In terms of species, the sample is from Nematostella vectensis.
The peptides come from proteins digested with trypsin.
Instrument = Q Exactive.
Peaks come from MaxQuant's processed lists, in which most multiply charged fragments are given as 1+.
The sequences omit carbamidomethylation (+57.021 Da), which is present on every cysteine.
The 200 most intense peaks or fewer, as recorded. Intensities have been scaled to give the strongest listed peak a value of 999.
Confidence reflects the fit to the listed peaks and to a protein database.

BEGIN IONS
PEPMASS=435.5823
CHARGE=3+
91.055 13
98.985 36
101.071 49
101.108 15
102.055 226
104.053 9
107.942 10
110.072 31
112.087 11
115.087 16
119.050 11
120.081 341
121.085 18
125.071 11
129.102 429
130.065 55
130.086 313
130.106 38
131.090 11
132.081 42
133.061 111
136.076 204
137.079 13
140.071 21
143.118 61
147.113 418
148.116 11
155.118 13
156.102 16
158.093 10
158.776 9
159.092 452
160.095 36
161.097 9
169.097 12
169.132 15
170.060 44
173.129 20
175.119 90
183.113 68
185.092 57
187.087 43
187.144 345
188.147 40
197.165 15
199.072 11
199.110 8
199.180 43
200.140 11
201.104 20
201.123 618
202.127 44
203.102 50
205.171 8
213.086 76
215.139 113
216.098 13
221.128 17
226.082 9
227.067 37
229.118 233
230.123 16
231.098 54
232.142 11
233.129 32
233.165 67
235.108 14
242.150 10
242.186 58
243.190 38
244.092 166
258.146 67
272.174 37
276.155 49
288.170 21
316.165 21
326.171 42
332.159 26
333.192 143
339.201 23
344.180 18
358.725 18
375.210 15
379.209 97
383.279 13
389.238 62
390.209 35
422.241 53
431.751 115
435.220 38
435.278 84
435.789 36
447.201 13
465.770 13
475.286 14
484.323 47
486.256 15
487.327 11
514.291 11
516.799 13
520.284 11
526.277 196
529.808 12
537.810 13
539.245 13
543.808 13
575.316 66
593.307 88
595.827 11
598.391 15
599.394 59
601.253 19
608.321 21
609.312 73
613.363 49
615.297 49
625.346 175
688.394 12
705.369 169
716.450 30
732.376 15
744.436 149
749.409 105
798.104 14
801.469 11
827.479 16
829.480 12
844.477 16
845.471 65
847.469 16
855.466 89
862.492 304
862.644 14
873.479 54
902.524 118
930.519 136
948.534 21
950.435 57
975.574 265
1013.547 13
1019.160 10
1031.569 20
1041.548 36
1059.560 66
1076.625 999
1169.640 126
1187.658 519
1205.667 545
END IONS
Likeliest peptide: VETLLRPYWK
How sure: confident
Precursor mass error: -2.9 ppm
Backbone bonds with an ion: 8 of 9
Protein: Nicotinate phosphoribosyltransferase (NEMVEDRAFT_v1g89511, A7RQ43)
Taxon: Nematostella vectensis
Ion assignments: K immonium at 101.11 | E immonium at 102.06 | R-NH3 immonium at 112.09 | y1-H2O+ at 129.10 | y1-NH3+ at 130.09 | y1-H2O+ 13C at 130.11 | y1-NH3+ 13C at 131.09 | Y immonium at 136.08 | Y immonium 13C at 137.08 | y1+ at 147.11 | y1+ 13C at 148.12 | W immonium at 159.09 | W immonium 13C at 160.10 | W immonium 13C2 at 161.10 | int. TL-CO at 187.14 | int. TL-CO 13C at 188.15 | a2+ at 201.12 | a2+ 13C at 202.13 | int. ET-CO at 203.10 | int. ET-H2O at 213.09 | int. TL at 215.14 | b2+ at 229.12 | b2+ 13C at 230.12 | int. ET at 231.10 | y2-NH3+ at 316.17 | int. ETL-H2O at 326.17 | y2+ at 333.19 | int. ETL at 344.18 | y5++ at 375.21 | int. LLR at 383.28 | y6++ at 431.75 | int. PYW at 447.20 | int. TLLR at 484.32 | y8-H2O++ at 529.81 | y4+ at 593.31 | y5-NH3+ at 732.38 | y5+ at 749.41 | y6-NH3+ at 845.47 | y6+ at 862.49 | y7+ at 975.57 | y8+ at 1076.63 | y9-H2O+ at 1187.66 | y9+ at 1205.67